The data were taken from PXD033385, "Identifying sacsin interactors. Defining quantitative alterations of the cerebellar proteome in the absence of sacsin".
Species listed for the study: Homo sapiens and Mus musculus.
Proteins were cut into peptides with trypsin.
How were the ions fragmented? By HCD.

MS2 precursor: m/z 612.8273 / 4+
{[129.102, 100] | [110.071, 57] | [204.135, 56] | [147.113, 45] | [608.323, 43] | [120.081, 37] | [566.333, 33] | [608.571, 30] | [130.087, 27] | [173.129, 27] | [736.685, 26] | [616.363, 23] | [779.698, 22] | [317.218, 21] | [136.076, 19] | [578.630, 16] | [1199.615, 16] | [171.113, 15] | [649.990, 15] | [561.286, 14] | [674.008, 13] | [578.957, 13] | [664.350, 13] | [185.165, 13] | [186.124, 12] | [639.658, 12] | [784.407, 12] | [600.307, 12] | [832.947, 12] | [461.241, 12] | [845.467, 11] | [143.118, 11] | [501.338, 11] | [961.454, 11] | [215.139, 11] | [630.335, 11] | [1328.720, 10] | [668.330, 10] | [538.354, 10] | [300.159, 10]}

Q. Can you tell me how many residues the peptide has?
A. Residues: 21.

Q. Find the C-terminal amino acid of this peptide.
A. Residue: lysine (K).

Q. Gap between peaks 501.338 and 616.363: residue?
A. The difference is 115.025, which corresponds to aspartate (D), residue mass 115.027.

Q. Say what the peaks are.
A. 147.113 y1, 204.135 y2, 317.218 y3, 501.338 y5, 616.363 y6, 1199.615 y11, 600.307 y11^2+, 664.350 y12^2+, 832.947 y15^2+, 566.333 b5, 784.407 b6, 461.241 b7^2+, 561.286 b9^2+, 578.630 b14^3+, 649.990 b16^3+, 129.102 y1-H2O, 130.087 y1-NH3, 186.124 y2-H2O, 1328.720 b11-H2O, 608.323 precursor-H2O^4+, 608.571 precursor-NH3^4+, 143.118 LG-CO internal, 171.113 LG internal, 110.071 imm. H

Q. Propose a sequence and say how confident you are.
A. {"RPIAQW[+31.9898]HSLKPEEEVDALLGK": "90%"}